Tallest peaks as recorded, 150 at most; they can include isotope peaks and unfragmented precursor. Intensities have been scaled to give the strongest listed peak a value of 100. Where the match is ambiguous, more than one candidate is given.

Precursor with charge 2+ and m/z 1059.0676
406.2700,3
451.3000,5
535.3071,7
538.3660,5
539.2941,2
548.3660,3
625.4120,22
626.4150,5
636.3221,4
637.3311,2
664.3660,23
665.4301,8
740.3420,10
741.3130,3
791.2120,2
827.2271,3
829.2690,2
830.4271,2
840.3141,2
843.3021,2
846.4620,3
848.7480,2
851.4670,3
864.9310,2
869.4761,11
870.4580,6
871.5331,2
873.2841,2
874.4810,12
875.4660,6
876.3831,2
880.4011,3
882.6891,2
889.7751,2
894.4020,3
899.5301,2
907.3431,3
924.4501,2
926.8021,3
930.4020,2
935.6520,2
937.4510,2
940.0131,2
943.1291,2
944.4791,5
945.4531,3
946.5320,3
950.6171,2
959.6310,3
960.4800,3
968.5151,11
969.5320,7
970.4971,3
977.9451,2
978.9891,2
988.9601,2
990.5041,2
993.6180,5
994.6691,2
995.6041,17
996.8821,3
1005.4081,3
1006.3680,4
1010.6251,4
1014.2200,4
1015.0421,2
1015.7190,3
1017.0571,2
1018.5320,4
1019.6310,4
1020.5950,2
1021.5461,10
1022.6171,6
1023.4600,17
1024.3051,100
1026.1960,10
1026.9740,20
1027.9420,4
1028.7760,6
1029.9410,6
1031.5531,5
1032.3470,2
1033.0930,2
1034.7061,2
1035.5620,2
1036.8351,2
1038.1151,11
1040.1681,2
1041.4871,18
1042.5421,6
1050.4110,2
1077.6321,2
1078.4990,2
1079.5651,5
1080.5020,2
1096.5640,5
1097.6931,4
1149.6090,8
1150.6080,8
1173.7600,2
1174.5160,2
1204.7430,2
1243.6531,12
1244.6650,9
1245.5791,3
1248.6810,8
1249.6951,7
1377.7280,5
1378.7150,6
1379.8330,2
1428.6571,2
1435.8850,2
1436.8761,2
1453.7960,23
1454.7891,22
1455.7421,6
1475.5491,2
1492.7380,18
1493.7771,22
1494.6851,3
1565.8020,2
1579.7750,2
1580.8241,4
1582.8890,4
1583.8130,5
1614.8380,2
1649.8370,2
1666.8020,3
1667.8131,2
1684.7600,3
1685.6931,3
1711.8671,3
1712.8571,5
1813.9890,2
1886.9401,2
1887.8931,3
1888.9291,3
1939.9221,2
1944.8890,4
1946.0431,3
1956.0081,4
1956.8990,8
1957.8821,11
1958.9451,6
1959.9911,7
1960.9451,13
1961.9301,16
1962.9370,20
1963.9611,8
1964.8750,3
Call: (+304.21)-TEEPLFQVEDSSK(+304.21)
Estimated probability: 0.99
Mods: a TMTpro tag on the N-terminus and a TMTpro tag on K13
Elemental formula: C81[13C]14H151N17[15N]4O32
Share of listed intensity explained: 28%
Cleavages seen: 11 of 12
Protein's organism: Homo sapiens
Assigned peaks:
mz,ion
406.27,b1
535.31,b2
538.37,y2
664.37,b3
851.47,y5-H2O
869.48,y5
874.48,b5
968.52,y6
969.53,y6 13C
1021.55,b6
1079.57,y7-NH3
1096.56,y7
1149.61,b7
1150.61,b7 13C
1243.65,y8
1244.67,y8 13C
1248.68,b8
1249.70,b8 13C
1377.73,b9
1378.72,b9 13C
1453.80,y10
1454.79,y10 13C
1492.74,b10
1565.80,y11-NH3
1579.78,b11
1582.89,y11
1649.84,b12-NH3
1666.80,b12
1667.81,b12 13C
1711.87,y12
1712.86,y12 13C

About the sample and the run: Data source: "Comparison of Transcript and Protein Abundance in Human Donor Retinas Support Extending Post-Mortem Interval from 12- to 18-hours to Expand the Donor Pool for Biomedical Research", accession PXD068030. Sample organism: Homo sapiens. The proteins were cleaved with trypsin. Spectra were recorded on Orbitrap Eclipse using CID fragmentation.